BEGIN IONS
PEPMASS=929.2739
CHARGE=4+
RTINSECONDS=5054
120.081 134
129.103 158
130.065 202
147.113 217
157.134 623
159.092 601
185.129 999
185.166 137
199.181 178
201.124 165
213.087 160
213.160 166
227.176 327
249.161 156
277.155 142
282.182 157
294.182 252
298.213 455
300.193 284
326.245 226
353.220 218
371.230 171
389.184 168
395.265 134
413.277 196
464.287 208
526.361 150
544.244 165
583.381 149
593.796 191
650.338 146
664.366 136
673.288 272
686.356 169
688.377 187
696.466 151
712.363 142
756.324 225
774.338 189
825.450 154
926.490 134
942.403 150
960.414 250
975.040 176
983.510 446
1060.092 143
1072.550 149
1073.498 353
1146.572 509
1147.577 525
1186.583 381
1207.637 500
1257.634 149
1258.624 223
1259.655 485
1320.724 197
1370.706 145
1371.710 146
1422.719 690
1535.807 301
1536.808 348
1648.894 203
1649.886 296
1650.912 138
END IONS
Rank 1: ALIPDLAM[Oxidation]ETWLLLAVSLVLLYLYGTHSHGLFK, probability 90%
PTMs: oxidation on M8; Theoretical neutral mass: 3713.0306 Da; Error: +9.6 ppm; Observed mass: 3713.066 Da; Residues the ladder does not order: A1-L2, D5-W11, L13-V19, T26-H27, G30-L31
Peak annotations: F immonium at 120.08; y1-H2O at 129.10; y1 at 147.11; a2 at 157.13; W immonium at 159.09; b2 at 185.13; internal LV-CO at 185.17; internal LI-CO at 199.18; y5^3 at 201.12; internal PD at 213.09; internal LV at 213.16; internal LI at 227.18; y2-NH3 at 277.16; internal VSL-H2O at 282.18; y2 at 294.18; b3 at 298.21; internal VSL at 300.19; internal LVL at 326.25; internal LAVS at 371.23; b4 at 395.27; internal SLVL at 413.28; y4 at 464.29; internal PDLAM[Oxidation] at 544.24; internal PDLAM[Oxidation]E at 673.29; y6 at 688.38; y8 at 926.49; y9 at 983.51; y10 at 1146.57; y10 13C at 1147.58; b11 at 1257.63; y11 at 1259.66; b12 at 1370.71; b12 13C at 1371.71; y12 at 1422.72; y13 at 1535.81; y13 13C at 1536.81; y14 at 1648.89; b15-H2O at 1649.89

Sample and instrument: In terms of species, the sample is from Homo sapiens. Conditions of this sample: clinical group: histologically normal; time: adult; material: liver; extract: SDS-PAGE gel protein fractionation; method: gel fractionation, LTQ Orbitrap Elite; fraction: 11. The proteins had been digested by trypsin. Precursors were fragmented using HCD.